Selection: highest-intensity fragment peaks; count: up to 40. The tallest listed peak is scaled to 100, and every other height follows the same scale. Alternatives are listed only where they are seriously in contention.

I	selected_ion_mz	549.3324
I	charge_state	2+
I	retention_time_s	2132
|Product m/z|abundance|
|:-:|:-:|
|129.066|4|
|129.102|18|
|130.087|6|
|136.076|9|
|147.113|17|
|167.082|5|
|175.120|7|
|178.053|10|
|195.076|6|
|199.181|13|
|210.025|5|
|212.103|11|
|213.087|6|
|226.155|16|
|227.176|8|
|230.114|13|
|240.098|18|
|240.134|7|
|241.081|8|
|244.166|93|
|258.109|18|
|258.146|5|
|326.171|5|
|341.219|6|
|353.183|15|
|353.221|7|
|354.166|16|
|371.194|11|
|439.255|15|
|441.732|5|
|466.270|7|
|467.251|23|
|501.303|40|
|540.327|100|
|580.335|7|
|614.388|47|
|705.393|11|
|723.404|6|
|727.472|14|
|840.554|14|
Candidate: QELIIGSIPK
How sure: 99%
Theoretical neutral mass: 1096.6492 Da | Precursor mass error: +0.9 ppm | Matched intensity: 83%
Peak labels: 540.327 is p-H2O++; 244.166 is y2; 614.388 is y6; 501.303 is y5; 467.251 is b4-NH3; 240.098 is b2-H2O; 129.102 is y1-H2O; 258.109 is b2; 147.113 is y1; 226.155 is y2-H2O; 354.166 is b3-NH3; 353.183 is b3-H2O; 727.472 is y7; 840.554 is y8; 199.181 is internal-LI-CO; 230.114 is a2; 371.194 is b3; 241.081 is b2-NH3; 227.176 is internal-LI; 466.270 is b4-H2O; 240.134 is internal-IGS-H2O; 580.335 is b5-NH3; 130.087 is y1-NH3; 723.404 is b7-H2O; 258.146 is internal-IGS

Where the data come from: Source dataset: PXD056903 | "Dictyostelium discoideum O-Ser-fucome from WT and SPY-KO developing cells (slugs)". Sample organism: Dictyostelium discoideum. The peptides result from digestion with trypsin. Instrument: Q Exactive Plus (fragmentation by HCD).